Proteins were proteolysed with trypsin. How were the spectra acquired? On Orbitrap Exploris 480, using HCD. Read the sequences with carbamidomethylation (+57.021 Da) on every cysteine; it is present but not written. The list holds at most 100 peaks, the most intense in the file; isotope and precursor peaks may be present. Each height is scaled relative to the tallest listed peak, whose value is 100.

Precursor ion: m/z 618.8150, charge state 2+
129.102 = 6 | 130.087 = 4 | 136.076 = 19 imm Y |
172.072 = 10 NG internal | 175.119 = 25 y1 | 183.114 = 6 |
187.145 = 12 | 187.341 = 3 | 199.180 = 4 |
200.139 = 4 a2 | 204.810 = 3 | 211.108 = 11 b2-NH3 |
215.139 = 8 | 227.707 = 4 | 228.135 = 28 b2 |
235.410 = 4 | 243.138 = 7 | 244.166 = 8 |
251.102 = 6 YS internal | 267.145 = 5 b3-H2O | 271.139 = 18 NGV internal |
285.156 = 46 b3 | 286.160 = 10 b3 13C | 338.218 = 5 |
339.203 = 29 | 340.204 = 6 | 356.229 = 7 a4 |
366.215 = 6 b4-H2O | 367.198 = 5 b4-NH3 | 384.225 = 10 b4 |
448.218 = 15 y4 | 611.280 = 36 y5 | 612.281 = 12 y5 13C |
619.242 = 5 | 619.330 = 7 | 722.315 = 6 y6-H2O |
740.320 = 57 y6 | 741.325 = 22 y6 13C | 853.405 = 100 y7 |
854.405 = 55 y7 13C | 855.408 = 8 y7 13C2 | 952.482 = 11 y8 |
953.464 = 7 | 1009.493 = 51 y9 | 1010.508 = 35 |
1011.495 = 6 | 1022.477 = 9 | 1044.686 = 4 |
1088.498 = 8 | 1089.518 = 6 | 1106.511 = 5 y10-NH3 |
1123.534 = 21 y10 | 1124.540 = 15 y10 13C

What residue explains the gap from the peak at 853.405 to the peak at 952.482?
Gap: 99.077 | Match: valine (V) | Residue mass: 99.068

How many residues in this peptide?
It contains 11 residues.

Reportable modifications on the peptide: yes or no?
No modifications to list.

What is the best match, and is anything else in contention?
INGVIEYSADR (very high, 99%)